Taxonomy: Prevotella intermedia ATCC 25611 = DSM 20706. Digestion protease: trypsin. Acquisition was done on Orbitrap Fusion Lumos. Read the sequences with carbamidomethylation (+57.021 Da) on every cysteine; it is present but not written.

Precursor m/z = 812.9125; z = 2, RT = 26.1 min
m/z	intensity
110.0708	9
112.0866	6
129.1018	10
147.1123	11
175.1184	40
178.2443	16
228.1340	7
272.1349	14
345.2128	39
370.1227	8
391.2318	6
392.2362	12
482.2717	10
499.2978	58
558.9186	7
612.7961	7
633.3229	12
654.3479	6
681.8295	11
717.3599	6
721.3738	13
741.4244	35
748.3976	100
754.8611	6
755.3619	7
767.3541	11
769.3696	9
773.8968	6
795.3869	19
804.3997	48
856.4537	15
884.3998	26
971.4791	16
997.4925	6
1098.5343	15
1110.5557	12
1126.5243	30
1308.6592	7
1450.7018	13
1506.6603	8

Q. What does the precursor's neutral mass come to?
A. 1623.810 Da, i.e. (m/z − 1.00728) × 2.

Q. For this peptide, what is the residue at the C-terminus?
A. It is arginine (R).

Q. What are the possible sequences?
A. VFNHRDDLEPINR - 99%

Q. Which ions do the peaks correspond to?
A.
175.12,y1
499.30,y4
741.42,y6
856.45,y7
971.48,y8
654.35,b5
769.37,b6
884.40,b7
997.49,b8
1126.52,b9
1450.70,b12
272.13,y2-NH3
482.27,y4-NH3
1110.56,y9-NH3
754.86,y12-NH3^2
1098.53,a9
804.40,prec-NH3^2
228.13,internal IN
110.07,imm. H
112.09,imm. R-NH3
755.36,y12-NH3^2 M+1

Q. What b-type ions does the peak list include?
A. b5, b6, b7, b8, b9 and b12.

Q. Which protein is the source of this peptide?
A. OmpA family protein (CTM50_12445, A0A2D3NE96), residues 130 to 142; the same sequence is also encoded elsewhere (other genes: 5).

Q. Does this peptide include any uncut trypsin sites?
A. Missed cleavages: 1; C-terminal to R5.

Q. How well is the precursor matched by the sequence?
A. A theoretical m/z of 812.9132 puts the error at -0.8 ppm.